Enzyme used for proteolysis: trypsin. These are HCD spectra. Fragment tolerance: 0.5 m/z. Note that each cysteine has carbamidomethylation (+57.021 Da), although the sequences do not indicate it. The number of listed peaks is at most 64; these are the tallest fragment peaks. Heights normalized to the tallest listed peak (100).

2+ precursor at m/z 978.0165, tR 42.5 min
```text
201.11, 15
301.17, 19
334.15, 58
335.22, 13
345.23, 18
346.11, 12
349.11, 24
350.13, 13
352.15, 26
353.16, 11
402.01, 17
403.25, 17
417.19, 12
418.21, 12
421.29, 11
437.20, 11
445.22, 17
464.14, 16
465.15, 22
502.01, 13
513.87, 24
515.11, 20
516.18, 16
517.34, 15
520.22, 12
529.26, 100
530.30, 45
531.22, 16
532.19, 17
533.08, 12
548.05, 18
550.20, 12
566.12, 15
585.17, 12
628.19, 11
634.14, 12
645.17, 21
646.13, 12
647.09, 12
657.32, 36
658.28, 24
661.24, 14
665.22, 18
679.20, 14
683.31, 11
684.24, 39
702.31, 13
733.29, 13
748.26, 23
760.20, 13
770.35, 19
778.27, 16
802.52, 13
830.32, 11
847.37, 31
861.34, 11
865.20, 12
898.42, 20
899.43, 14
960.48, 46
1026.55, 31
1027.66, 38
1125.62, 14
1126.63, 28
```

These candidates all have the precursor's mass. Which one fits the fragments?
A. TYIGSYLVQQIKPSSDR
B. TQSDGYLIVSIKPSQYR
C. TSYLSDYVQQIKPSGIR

TSYLSDYVQQIKPSGIR (C).

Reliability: 99%
Fragment assignments:
- 529.26: y5+
- 334.15: b3-H2O+
- 530.30: y5+ M+1
- 657.32: y6+
- 1026.55: y9+
- 352.15: b3+
- 513.87: y9++
- 465.15: b4+
- 898.42: y8+
- 770.35: y7+
- 345.23: y3+
- 1125.62: y10+
- 899.43: y8+ M+1
- 702.31: y12++
- 802.52: y14++
- 437.20: a4+
- 830.32: b7+